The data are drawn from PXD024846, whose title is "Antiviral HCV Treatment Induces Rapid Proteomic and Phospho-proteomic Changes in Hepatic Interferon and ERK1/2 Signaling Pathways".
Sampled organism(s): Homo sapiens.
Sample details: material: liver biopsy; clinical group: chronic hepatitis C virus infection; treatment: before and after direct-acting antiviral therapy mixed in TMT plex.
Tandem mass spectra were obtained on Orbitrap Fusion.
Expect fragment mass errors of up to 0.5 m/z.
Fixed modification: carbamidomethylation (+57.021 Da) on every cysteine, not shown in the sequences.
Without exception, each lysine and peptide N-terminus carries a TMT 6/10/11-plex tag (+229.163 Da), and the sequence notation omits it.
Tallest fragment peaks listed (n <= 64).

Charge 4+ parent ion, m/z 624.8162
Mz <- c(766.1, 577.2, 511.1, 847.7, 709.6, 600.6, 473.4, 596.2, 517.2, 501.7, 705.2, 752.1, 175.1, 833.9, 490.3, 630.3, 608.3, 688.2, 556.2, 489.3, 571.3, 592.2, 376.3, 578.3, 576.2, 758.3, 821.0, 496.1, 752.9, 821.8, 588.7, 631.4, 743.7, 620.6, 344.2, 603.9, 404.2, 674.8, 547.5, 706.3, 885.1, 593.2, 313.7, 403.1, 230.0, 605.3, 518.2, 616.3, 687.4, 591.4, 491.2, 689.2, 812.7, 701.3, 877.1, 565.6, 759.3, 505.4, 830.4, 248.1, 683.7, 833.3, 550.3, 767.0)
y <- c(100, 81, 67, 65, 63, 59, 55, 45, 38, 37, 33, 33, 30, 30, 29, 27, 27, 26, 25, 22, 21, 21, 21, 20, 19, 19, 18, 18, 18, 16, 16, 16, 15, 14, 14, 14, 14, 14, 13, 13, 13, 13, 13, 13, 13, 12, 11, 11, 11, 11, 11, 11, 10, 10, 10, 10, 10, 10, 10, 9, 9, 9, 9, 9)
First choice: SSILQHERPAS(ph)LYQSSIDR
Assignment confidence: very strong, 99%
Mods: phosphorylation on S11
Theoretical neutral mass: 2495.2373 Da
Cleavages seen: 9 of 18
Taxon: Homo sapiens
Neutral mass: 2495.236 Da
Order not fixed by the main ion series: S1-S2, Q5-A10, S11-Y13, I17-D18
Interpreted peaks:
y1: 175.1
y3: 403.1
b2: 404.2
b11-98^3+: 473.4
a3: 489.3
y4: 490.3
y4 iso1: 491.2
b12-98^3+: 511.1
b3: 517.2
b3 iso1: 518.2
y5: 577.2
y5 iso1: 578.3
precursor-98^4+: 600.6
b4: 630.3
b10^2+: 674.8
y6: 705.2
y6 iso1: 706.3
b11-98^2+: 709.6
b5 or b11^2+: 758.3
b12-98^2+: 766.1
b13-98^2+: 847.7